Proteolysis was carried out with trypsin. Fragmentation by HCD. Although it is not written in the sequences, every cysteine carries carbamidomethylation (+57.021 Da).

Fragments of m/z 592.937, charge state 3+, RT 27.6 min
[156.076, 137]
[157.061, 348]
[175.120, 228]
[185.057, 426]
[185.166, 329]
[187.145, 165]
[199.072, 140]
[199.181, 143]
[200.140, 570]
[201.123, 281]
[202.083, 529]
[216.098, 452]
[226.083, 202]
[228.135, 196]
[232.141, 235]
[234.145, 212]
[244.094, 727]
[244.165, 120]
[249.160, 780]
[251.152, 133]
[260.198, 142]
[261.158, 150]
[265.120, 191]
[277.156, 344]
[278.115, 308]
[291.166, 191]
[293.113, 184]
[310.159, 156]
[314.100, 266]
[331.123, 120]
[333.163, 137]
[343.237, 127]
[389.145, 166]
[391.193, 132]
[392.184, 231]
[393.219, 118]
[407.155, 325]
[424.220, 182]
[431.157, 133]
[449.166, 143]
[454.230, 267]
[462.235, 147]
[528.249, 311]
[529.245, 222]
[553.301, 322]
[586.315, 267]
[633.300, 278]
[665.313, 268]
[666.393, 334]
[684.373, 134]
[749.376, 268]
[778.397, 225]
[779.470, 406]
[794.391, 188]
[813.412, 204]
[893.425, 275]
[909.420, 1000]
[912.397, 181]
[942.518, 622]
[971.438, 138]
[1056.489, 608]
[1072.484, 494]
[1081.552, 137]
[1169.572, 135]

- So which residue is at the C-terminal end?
  That is lysine (K).

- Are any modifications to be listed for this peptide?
  None.

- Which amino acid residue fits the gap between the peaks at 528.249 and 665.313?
  A gap of 137.064 fits histidine (H), residue mass 137.059.

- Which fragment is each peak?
  y_8 at 1056.489 | b_2 at 202.083 | b_2-NH3 at 185.057 | y_4 at 528.249 | y_10-H2O^2 at 633.300 | y_7 at 893.425 | y_5 at 665.313 | b_3-NH3 at 314.100 | y_6 at 778.397 | internal YDIH at 529.245 | y_2 at 234.145 | y_5^2 at 333.163 | y_9 at 1169.572 | b_3 at 331.123

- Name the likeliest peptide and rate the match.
  SNEYNIYDIHYMSK
Assignment confidence: 0.99
Probable co-eluting peptide: IYDMNASMLK [z=2] - y_2 at 260.198 | b_2 at 277.156 | b_3 at 392.184 | y_7 at 794.391 | y_8 at 909.420 | y_9 at 1072.484